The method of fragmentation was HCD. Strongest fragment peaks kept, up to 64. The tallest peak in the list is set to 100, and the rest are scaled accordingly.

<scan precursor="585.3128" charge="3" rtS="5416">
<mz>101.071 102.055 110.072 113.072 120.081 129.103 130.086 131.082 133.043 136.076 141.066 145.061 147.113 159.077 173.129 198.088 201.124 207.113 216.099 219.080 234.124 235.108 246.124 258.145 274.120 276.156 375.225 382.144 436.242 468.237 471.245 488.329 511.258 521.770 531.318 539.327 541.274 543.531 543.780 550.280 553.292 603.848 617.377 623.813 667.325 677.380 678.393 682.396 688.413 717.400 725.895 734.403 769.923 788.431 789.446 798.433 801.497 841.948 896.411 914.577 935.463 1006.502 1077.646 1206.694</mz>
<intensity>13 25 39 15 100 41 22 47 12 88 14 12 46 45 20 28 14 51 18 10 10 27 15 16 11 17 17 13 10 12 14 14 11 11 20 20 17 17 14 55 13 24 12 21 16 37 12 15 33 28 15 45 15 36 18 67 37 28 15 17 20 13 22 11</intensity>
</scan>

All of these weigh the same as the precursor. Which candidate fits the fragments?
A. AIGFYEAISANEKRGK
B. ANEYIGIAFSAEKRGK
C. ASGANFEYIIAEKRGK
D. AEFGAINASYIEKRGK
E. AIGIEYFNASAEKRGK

Option C: ASGANFEYIIAEKRGK. Matched ions (b and y): 4 for A, 5 for B, 17 for C, 4 for D and 5 for E.

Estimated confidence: 99%
Annotation:
E immonium: 102.055
F immonium: 120.081
y1-H2O: 129.103
y1-NH3: 130.086
a2: 131.082
Y immonium: 136.076
b2-H2O: 141.066
SG internal: 145.061
y1: 147.113
b2: 159.077
b3-H2O: 198.088
b3: 216.099
EK internal: 258.145
y4: 488.329
y9²⁺: 539.327
y10²⁺: 603.848
y5: 617.377
y11²⁺: 677.380
y6: 688.413
y12-NH3²⁺: 725.895
y12²⁺: 734.403
y13²⁺: 769.923
y14²⁺: 798.433
y7: 801.497
y15²⁺: 841.948
y8: 914.577
y9: 1077.646
y10: 1206.694